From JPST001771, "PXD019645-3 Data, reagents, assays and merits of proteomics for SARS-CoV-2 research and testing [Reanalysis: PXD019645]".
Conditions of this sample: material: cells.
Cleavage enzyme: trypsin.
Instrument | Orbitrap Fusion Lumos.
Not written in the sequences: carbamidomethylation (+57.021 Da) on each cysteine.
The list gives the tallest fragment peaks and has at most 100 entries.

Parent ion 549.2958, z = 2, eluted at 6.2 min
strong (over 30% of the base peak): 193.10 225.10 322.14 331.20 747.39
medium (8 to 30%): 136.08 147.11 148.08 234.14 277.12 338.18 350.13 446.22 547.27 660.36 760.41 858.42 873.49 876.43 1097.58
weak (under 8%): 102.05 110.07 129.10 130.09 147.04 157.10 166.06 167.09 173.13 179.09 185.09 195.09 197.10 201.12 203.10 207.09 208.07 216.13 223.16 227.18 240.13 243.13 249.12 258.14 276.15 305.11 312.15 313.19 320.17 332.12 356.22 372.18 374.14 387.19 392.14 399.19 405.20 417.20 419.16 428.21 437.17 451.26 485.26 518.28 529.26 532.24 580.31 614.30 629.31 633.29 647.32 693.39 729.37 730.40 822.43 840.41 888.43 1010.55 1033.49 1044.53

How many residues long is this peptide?
9 residues.

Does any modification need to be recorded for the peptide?
No, none to report.

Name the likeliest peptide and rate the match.
SHILELEEK
Estimated probability: 99%

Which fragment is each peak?
225.10 b2
873.49 y7
760.41 y6
338.18 b3
1097.58 parent
147.11 y1
1010.55 y8
129.10 y1-18
276.15 y2
258.14 y2-18
197.10 a2
580.31 b5
647.32 y5
518.28 y4
130.09 y1-17
356.22 ILE internal
387.19 y3-18
693.39 b6
822.43 b7
451.26 b4
405.20 y3
102.05 imm. E
372.18 ELE internal
485.26 LELE internal
110.07 imm. H
207.09 b2-18
629.31 y5-18
320.17 b3-18

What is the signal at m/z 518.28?
What appears at m/z 518.28 is y4, namely the last 4 residues (LEEK), charge 1+.